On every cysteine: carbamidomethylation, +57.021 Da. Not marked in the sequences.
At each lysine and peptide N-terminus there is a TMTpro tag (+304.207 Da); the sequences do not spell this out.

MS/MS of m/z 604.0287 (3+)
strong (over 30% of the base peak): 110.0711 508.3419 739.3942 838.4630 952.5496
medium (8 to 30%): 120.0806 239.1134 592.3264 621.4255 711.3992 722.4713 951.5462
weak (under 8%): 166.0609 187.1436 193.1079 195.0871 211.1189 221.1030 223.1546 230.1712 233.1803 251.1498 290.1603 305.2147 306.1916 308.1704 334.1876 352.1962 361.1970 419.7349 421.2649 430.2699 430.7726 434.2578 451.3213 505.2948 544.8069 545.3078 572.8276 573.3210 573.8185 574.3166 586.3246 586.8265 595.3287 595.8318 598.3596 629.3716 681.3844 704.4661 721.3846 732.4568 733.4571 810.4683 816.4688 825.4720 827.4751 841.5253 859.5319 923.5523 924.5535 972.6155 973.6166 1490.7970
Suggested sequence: EASFVLHTIGK
Estimated confidence: 0.99
Monoisotopic mass: 1809.0646 Da; Explained intensity: 88%; Bond coverage: 10 of 10
Peak annotations: Imm-H = 110.0711; Imm-F = 120.0806; int HT-CO = 211.1189; int HT-H2O = 221.1030; int LH-CO = 223.1546; int HT = 239.1134; int LH = 251.1498; whole tag = 305.2147; int LHT-H2O = 334.1876; int LHT = 352.1962; y5-H2O^2+ = 421.2649; y5^2+ = 430.2699; y5^2+ isotope = 430.7726; b1 = 434.2578; y1 = 451.3213; b2 = 505.2948; y2 = 508.3419; b7^2+ = 544.8069; b3-H2O = 574.3166; b8-H2O^2+ = 586.3246; b3 = 592.3264; b8^2+ = 595.3287; parent-NH3^3+ = 598.3596; y3 = 621.4255; y4-H2O = 704.4661; a4 = 711.3992; b4-H2O = 721.3846; y4 = 722.4713; b4 = 739.3942; a5 = 810.4683; b5 = 838.4630; y5-H2O = 841.5253; y5 = 859.5319; a6 = 923.5523; a6 isotope = 924.5535; b6 = 951.5462; b6 isotope = 952.5496; y6 = 972.6155

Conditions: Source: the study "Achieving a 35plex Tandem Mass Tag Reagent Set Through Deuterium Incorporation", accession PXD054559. Material from Homo sapiens was analysed. Sample conditions: material: cells. Enzyme: trypsin. Fragmentation method: HCD.